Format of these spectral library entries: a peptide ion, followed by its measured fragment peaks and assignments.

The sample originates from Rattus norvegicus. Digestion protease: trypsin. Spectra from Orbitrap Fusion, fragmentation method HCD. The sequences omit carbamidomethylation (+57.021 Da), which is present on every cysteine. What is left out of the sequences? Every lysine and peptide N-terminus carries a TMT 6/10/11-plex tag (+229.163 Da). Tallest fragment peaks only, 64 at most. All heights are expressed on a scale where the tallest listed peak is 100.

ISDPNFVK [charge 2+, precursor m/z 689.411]
120.081 [2] = imm(F)
173.149 [4]
175.156 [2]
176.160 [4]
186.153 [4]
188.160 [6]
212.103 [12] = internal-PN
218.150 [1]
229.167 [2]
229.186 [2]
230.170 [100] = tag ion
234.123 [1]
248.181 [3]
315.260 [29] = a1
327.130 [1] = internal-DPN
329.125 [6]
331.176 [2]
343.255 [29] = b1
359.172 [12] = internal-PNF
376.277 [34] = y1
402.292 [3] = a2
430.245 [2]
430.287 [10] = b2
447.314 [2]
448.298 [1]
458.240 [3] = internal-PNFV
473.329 [9]
474.199 [1] = internal-DPNF
475.345 [12] = y2
488.808 [1]
527.303 [4] = b3-H2O
529.334 [2]
545.314 [77] = b3
557.330 [3]
561.231 [3]
575.340 [4]
604.346 [2]
622.413 [10] = y3
642.367 [2] = b4
672.357 [8]
675.383 [2]
676.382 [3]
678.393 [2]
719.431 [2] = y4-NH3
728.415 [4] = a5
736.456 [5] = y4
747.425 [2]
756.410 [10] = b5
815.501 [1]
816.484 [3] = y5-NH3
833.509 [54] = y5
875.484 [9] = a6
903.478 [9] = b6
948.535 [2] = y6
974.551 [1] = a7
1002.547 [5] = b7
1020.555 [2]
1035.569 [6] = y7
1148.650 [2]
1202.668 [1]
1219.692 [5]
1220.689 [5]
1222.698 [3]
1223.695 [4]
Confidence: confident

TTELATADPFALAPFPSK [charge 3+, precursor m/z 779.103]
120.081 [18] = imm(F)
136.076 [11]
159.092 [8]
175.119 [13]
197.128 [5]
213.087 [6] = internal-DP
217.133 [57] = internal-PF-CO
227.103 [13]
230.113 [8]
230.170 [40] = tag ion
245.128 [23] = internal-PF
248.181 [15]
280.684 [9] = y3^2+
284.103 [8]
288.119 [7] = internal-TAD
301.207 [6]
316.166 [18] = internal-PFA
331.218 [5] = b1
340.187 [6]
341.146 [10]
360.155 [7] = internal-DPF
365.239 [21]
373.219 [5]
376.276 [30] = y1
414.292 [7]
414.737 [10]
423.224 [7]
423.743 [8]
450.256 [9]
463.308 [14] = y2
497.329 [7]
507.769 [13]
515.340 [31]
533.315 [5] = a3
534.304 [6]
560.361 [94] = y3
561.309 [28] = b3
565.301 [8]
596.398 [11]
614.408 [52]
668.329 [6]
674.393 [35] = b4
682.349 [10]
707.429 [18] = y4
745.430 [40] = b5
760.469 [5]
769.339 [13]
784.453 [5]
804.482 [42] = y5
812.510 [5]
828.468 [12] = b6-H2O
840.504 [28]
846.478 [17] = b6
875.513 [6] = y6
899.504 [7] = b7-H2O
917.515 [13] = b7
953.587 [7]
973.546 [6]
1014.530 [8] = b8-H2O
1031.537 [7]
1032.542 [100] = b8
1100.610 [12]
1137.490 [5]
1185.625 [7]
Confidence: confident

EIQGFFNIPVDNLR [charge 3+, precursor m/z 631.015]
120.081 [86] = imm(F)
158.092 [4] = y1-NH3
169.134 [15] = internal-PV-CO
175.119 [15] = y1
177.102 [4]
183.113 [2]
197.129 [4] = internal-PV
200.139 [7] = internal-NI-CO
217.097 [4]
228.134 [2] = internal-NI
230.077 [4] = internal-DN
230.170 [10] = tag ion
262.119 [11] = internal-FN
267.149 [2]
271.177 [5] = y2-NH3
288.203 [4] = y2
300.682 [4]
312.156 [8] = internal-PVD
329.146 [2] = internal-VDN
329.193 [4]
330.182 [2]
331.218 [6] = a1
343.162 [2] = internal-DNL
357.201 [7] = y6^2+
359.214 [26] = b1
376.277 [3]
381.178 [2]
385.220 [6] = y3-NH3
402.246 [34] = y3
409.172 [3]
426.199 [9] = internal-PVDN
444.303 [7] = a2
447.314 [6]
472.298 [24] = b2
483.220 [2]
489.324 [6]
500.247 [4] = y4-NH3
511.288 [4]
517.273 [15] = y4
539.283 [4] = internal-PVDNL
562.341 [4]
572.361 [5] = a3
600.357 [30] = b3
616.342 [18] = y5
629.383 [3] = a4
640.351 [3] = b4-NH3
657.378 [76] = b4
695.384 [3] = y6-H2O
696.369 [8] = y6-NH3
709.409 [3]
713.394 [100] = y6
759.425 [2]
776.451 [30] = a5
787.421 [2] = b5-NH3
804.446 [50] = b5
826.479 [5] = y7
923.516 [6] = a6
940.521 [6] = y8
951.514 [15] = b6
1020.536 [3]
1037.562 [4] = a7
1047.564 [2]
1065.557 [22] = b7
1087.589 [2] = y9
Confidence: confident